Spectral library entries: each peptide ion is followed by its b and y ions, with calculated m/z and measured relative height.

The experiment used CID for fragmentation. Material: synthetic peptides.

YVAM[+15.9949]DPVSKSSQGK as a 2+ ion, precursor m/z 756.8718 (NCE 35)
917.5051(100) [y9]
625.8059(69) [y12^2+]
596.2385(29) [b5]
334.1761(23) [b3]
1032.5320(21) [y10]
721.3839(19) [y7]
506.2569(16) [y5]
590.2874(11) [y11^2+]
1250.6045(9) [y12]
675.3401(9) [y13^2+]
263.1390(9) [b2]
1309.6093(8) [b12]
459.2562(8) [y9^2+]
634.3519(8) [y6]
792.3597(6) [b7]
419.2249(5) [y4]
481.2115(5) [b4]
1179.5674(5) [y11]
1007.4866(4) [b9]
693.2913(3) [b6]
1094.5187(3) [b10]
879.3917(3) [b8]
1181.5507(3) [b11]
1366.6307(3) [b13]
683.8190(2) [b13^2+]
332.1928(2) [y3]
516.7697(2) [y10^2+]
820.4523(2) [y8]
504.2469(1) [b9^2+]
361.1956(1) [y7^2+]
655.3083(1) [b12^2+]
410.7298(1) [y8^2+]

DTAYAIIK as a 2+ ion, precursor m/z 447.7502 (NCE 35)
678.4185(100) [y6]
607.3813(52) [y5]
217.0819(32) [b2]
260.1969(9) [y2]
288.1190(6) [b3]
748.3876(6) [b7]
147.1128(4) [y1]
635.3035(4) [b6]
373.2809(4) [y3]
390.2367(4) [y7^2+]
522.2195(2) [b5]
339.7129(1) [y6^2+]
304.1943(1) [y5^2+]
444.3181(1) [y4]
779.4662(1) [y7]

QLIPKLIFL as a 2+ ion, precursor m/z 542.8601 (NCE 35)
730.4861(100) [y6]
365.7467(32) [y6^2+]
279.1703(31) [y2]
355.2340(25) [b3]
843.5703(18) [y7]
806.5499(12) [b7]
242.1499(11) [b2]
452.2867(10) [b4]
477.3128(10) [b8^2+]
953.6182(4) [b8]
633.4334(4) [y5]
422.2888(4) [y7^2+]
392.2544(2) [y3]
505.3384(2) [y4]
693.4658(1) [b6]
956.6543(1) [y8]
580.3817(1) [b5]
478.8308(1) [y8^2+]

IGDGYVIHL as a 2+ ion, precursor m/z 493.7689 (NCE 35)
873.4465(100) [y8]
816.4250(100) [y7]
481.3133(71) [y4]
701.3981(57) [y6]
428.2216(37) [b8^2+]
382.2449(34) [y3]
644.3766(31) [y5]
269.1608(26) [y2]
286.1397(26) [b3]
171.1128(24) [b2]
506.2245(19) [b5]
855.4359(18) [b8]
605.2930(15) [b6]
343.1612(10) [b4]
437.2269(8) [y8^2+]
718.3770(8) [b7]
408.7162(6) [y7^2+]
351.2027(1) [y6^2+]
322.6920(1) [y5^2+]
241.1603(1) [y4^2+]

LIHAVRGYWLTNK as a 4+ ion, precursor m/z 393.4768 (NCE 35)
548.8062(100) [b9^2+]
362.2034(91) [y3]
366.2065(46) [b9^3+]
475.2875(29) [y4]
475.5981(29) [b12^3+]
455.7665(19) [b8^2+]
486.6053(14) [y12^3+]
379.5452(14) [y9^3+]
605.3482(12) [b10^2+]
364.2343(8) [b3]
448.9106(8) [y11^3+]
437.5838(8) [b11^3+]
227.1754(7) [b2]
261.1557(6) [y2]
331.1870(5) [y5^2+]
238.1474(4) [y4^2+]
403.9012(4) [b10^3+]
181.6053(3) [y3^2+]
441.2294(3) [y7^2+]
147.1128(2) [y1]
519.2800(2) [y8^2+]
345.7241(2) [b6^2+]
655.8720(2) [b11^2+]
568.8142(2) [y9^2+]
304.1801(1) [b8^3+]
910.5258(1) [b8]
604.3328(1) [y10^2+]
534.3398(1) [b5]
230.8185(1) [b6^3+]
690.4410(1) [b6]
182.6208(1) [b3^2+]
661.3668(1) [y5]
131.0815(1) [y2^2+]
1096.6051(1) [b9]
747.4624(1) [b7]
412.7187(1) [y6^2+]
218.1394(1) [b4^2+]

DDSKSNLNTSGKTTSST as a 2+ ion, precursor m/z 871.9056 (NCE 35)
756.8787(100) [y15^2+]
814.3921(50) [y16^2+]
760.3472(25) [b7]
983.4640(24) [y10]
768.3734(23) [y8]
768.8605(23) [b15^2+]
1297.6230(21) [y13]
812.3765(16) [b16^2+]
1247.5862(14) [b12]
681.3414(14) [y7]
725.3444(9) [b14^2+]
1096.5481(8) [y11]
1210.5909(8) [y12]
713.3626(7) [y14^2+]
533.2202(6) [b5]
975.4378(5) [b9]
674.8206(5) [b13^2+]
1062.4698(5) [b10]
647.2631(4) [b6]
624.2968(4) [b12^2+]
624.3199(4) [y6]
446.1881(3) [b4]
496.2249(3) [y5]
649.3151(3) [y13^2+]
1348.6339(3) [b13]
1119.4912(2) [b11]
488.2225(1) [b9^2+]
318.0932(1) [b3]
1449.6816(1) [b14]
294.1296(1) [y3]
560.2493(1) [b11^2+]
395.1772(1) [y4]
1425.7180(1) [y14]
548.7776(1) [y11^2+]
874.3901(1) [b8]
492.2356(1) [y10^2+]
1536.7136(1) [b15]
869.4211(1) [y9]
435.2142(1) [y9^2+]
1627.7770(1) [y16]
1512.7500(1) [y15]

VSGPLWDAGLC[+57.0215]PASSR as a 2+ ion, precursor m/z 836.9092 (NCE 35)
1033.4731(100) [y10]
743.8590(95) [y14^2+]
517.2402(81) [y10^2+]
517.2729(81) [y5]
677.3035(69) [y6]
918.4462(61) [y9]
847.4091(55) [y8]
1219.5525(46) [y11]
715.3483(43) [y13^2+]
1156.5455(37) [b11]
996.5149(29) [b10]
640.3453(28) [b6]
755.3723(27) [b7]
787.3750(26) [y15^2+]
826.4094(17) [b8]
790.3876(16) [y7]
454.2660(10) [b5]
883.4308(6) [b9]
1324.6354(5) [b13]
262.1510(5) [y2]
666.8219(4) [y12^2+]
349.1830(4) [y3]
1411.6675(4) [b14]
420.2201(4) [y4]
1498.6995(4) [b15]
610.2798(3) [y11^2+]
1332.6365(1) [y12]
1429.6892(1) [y13]
424.2082(1) [y8^2+]
459.7267(1) [y9^2+]
1253.5983(1) [b12]
244.1292(1) [b3]
1486.7107(1) [y14]
1573.7428(1) [y15]